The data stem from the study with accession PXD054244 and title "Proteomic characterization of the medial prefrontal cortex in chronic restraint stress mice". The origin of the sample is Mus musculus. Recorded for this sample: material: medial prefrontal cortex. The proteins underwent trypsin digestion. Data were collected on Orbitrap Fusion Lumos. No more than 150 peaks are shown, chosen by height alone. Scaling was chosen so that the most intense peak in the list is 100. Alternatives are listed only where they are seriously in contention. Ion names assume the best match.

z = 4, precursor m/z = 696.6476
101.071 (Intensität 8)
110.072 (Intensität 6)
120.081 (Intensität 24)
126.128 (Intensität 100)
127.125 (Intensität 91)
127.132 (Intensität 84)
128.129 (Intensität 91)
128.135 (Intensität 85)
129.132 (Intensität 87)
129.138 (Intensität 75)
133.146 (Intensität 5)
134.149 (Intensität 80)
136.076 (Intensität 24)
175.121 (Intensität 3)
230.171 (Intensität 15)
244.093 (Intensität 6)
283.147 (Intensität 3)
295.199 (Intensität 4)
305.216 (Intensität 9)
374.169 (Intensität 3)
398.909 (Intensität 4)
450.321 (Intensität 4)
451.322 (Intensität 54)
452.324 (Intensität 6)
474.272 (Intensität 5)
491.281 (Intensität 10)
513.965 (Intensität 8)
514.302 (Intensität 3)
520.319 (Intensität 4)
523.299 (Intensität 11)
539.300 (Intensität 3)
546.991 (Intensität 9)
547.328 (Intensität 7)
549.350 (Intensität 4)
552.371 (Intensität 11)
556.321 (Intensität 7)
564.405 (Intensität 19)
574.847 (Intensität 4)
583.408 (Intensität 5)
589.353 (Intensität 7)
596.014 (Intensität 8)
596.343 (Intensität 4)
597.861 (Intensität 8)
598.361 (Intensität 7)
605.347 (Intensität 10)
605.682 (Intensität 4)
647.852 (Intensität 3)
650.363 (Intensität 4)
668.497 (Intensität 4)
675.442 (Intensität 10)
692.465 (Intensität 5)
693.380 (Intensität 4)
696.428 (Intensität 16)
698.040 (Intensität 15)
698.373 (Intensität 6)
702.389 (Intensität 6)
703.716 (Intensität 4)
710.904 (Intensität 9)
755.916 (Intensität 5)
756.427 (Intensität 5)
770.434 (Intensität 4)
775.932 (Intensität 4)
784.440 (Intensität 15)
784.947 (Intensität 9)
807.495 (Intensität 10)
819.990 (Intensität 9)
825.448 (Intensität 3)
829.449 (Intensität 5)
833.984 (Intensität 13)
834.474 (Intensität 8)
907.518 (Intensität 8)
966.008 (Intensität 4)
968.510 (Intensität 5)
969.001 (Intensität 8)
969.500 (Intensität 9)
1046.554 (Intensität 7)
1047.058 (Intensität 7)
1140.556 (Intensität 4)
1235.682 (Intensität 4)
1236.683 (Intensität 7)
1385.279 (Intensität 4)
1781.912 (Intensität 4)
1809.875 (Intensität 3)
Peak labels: 451.322: y1; 564.405: y2; 692.465: y3; 807.495: y4; 491.281: b2; 597.861: b5^2+; 398.909: b5^3+; 710.904: b7^2+; 474.272: b7^3+; 784.440: b8^2+; 523.299: b8^3+; 833.984: b9^2+; 556.321: b9^3+; 907.518: b10^2+; 605.347: b10^3+; 1046.554: b12^2+; 675.442: y3-17; 589.353: b5-17^2+; 702.389: b7-17^2+; 775.932: b8-17^2+; 825.448: b9-17^2+; 244.093: int(DQ); 101.071: immonium Q; 120.081: immonium F; 136.076: immonium Y; 305.216: cleaved tag; 126.128: reporter; 127.125: reporter; 127.132: reporter; 128.129: reporter; 128.135: reporter; 129.132: reporter; 129.138: reporter; 133.146: reporter; 134.149: reporter; 452.324: y1 iso1; 598.361: b5^2+ iso1; 605.682: b10^3+ iso1; 784.947: b8^2+ iso1; 1047.058: b12^2+ iso1
ID: (tmtpro)-ADK(tmtpro)RDPEFVFYDQLK(tmtpro)
Probability correct: 0.99
Modifications: a TMTpro tag on the N-terminus, a TMTpro tag on K3 and a TMTpro tag on K15
Formula: C110[13C]21H202N24[15N]6O35
Monoisotopic mass: 2782.5476 Da
Explained intensity: 80%
Backbone bonds with an ion: 10 of 14
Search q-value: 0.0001
Protein: BOS complex subunit NCLN (Ncln, Q8VCM8)
Position in protein: 497-511
Protein's organism: Mus musculus
Neutral mass: 2782.561 Da